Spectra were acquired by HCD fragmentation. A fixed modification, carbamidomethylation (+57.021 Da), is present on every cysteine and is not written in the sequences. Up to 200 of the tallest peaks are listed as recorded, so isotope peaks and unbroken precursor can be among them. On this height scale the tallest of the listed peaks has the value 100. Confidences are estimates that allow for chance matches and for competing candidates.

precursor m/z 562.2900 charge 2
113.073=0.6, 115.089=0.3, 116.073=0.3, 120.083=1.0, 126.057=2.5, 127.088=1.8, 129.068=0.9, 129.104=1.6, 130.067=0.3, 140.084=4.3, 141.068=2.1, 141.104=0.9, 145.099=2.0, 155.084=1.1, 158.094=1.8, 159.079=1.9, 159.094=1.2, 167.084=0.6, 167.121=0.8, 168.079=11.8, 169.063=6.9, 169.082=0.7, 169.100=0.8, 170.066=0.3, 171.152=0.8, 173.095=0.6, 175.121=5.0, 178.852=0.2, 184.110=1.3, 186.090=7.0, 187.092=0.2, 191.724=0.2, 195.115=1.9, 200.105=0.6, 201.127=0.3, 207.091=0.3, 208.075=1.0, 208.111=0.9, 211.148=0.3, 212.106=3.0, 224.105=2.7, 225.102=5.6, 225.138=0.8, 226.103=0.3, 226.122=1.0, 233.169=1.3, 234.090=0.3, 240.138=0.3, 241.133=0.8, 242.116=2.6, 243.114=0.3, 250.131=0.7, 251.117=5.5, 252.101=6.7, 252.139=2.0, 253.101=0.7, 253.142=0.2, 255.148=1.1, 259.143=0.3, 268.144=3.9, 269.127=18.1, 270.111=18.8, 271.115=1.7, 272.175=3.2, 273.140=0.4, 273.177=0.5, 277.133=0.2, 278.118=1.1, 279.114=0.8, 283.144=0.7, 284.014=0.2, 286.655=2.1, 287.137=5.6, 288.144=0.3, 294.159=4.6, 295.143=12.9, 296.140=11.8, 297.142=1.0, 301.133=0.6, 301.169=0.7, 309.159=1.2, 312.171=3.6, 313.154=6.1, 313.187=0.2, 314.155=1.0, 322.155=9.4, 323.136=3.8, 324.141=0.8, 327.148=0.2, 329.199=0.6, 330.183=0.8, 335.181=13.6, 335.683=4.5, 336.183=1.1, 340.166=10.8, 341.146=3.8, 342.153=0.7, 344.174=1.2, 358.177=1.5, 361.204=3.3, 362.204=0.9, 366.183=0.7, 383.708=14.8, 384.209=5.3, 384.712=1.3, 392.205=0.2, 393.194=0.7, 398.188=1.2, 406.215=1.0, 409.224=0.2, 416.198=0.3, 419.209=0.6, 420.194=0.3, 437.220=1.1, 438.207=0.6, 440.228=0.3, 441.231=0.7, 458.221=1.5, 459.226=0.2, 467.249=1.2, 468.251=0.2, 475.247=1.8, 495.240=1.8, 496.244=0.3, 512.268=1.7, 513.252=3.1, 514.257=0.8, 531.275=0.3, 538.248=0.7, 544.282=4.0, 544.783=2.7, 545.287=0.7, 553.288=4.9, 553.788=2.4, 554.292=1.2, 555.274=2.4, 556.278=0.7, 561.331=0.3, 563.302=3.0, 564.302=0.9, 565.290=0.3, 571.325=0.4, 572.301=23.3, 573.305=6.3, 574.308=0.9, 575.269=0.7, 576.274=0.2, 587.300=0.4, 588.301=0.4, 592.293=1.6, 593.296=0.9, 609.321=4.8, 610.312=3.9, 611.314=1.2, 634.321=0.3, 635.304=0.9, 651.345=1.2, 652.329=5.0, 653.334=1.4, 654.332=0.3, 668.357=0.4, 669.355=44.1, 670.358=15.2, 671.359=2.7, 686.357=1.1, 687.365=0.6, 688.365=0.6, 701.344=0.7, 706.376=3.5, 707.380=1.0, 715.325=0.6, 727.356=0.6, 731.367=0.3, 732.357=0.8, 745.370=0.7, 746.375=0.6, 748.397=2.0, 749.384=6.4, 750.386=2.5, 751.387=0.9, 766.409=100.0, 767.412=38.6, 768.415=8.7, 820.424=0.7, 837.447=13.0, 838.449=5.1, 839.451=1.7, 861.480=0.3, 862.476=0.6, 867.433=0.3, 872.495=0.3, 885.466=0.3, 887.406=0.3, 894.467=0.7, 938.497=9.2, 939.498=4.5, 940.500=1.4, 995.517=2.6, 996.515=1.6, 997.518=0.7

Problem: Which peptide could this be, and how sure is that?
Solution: QGTAPPPNWR
Confidence in the match: secure

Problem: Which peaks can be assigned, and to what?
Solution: 175.121 y1 +R; 361.204 y2 +W; 475.247 y3 +N; 572.301 y4 +P; 669.355 y5 +P; 335.181 y5++; 766.409 y6 +P; 383.708 y6++; 837.447 y7 +A; 938.497 y8 +T; 995.517 y9 +G; 186.090 b2 +QG; 287.137 b3 +T; 358.177 b4 +A; 344.174 y2-NH3; 458.221 y3-NH3; 554.292 y4-H2O; 555.274 y4-NH3; 652.329 y5-NH3; 749.384 y6-NH3; 820.424 y7-NH3; 168.079 b2-H2O; 169.063 b2-NH3; 269.127 b3-H2O; 270.111 b3-NH3; 340.166 b4-H2O; 341.146 b4-NH3; 437.220 b5-H2O; 438.207 b5-NH3; 745.370 b8-H2O; 158.094 a2; 259.143 a3; 330.183 a4; 553.288 prec-H2O++; 141.068 internal GT-H2O; 141.104 internal AP-CO; 145.099 internal TA-CO; 155.084 internal TA-H2O; 159.079 internal GT; 167.121 internal PP-CO; 169.100 internal AP; 173.095 internal TA; 184.110 internal PN-CO; 195.115 internal PP; 212.106 internal PN; 273.140 internal NW-CO; 301.133 internal NW; 309.159 internal PPN; 398.188 internal PNW; 406.215 internal PPPN; 495.240 internal PPNW; 592.293 internal PPPNW; 159.094 immonium W; 169.082 b2-H2O M+1; 170.066 b2-NH3 M+1; 187.092 b2 M+1; 271.115 b3-NH3 M+1; 335.683 y5++ M+1; 336.183 y5++ M+2; 342.153 b4-NH3 M+1; 362.204 y2 M+1; 384.209 y6++ M+1; 384.712 y6++ M+2; 459.226 y3-NH3 M+1; 496.244 internal PPNW M+1; 553.788 prec-H2O++ M+1; 556.278 y4-NH3 M+1; 573.305 y4 M+1; 574.308 y4 M+2; 593.296 internal PPPNW M+1; 653.334 y5-NH3 M+1; 654.332 y5-NH3 M+2; 670.358 y5 M+1; 671.359 y5 M+2; 746.375 b8-H2O M+1; 750.386 y6-NH3 M+1; 751.387 y6-NH3 M+2; 767.412 y6 M+1; 768.415 y6 M+2; 838.449 y7 M+1; 839.451 y7 M+2; 939.498 y8 M+1; 940.500 y8 M+2; 996.515 y9 M+1; 997.518 y9 M+2

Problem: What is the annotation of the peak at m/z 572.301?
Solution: For m/z 572.301, the assignment is y4: the last 4 residues (PNWR), charge 1+.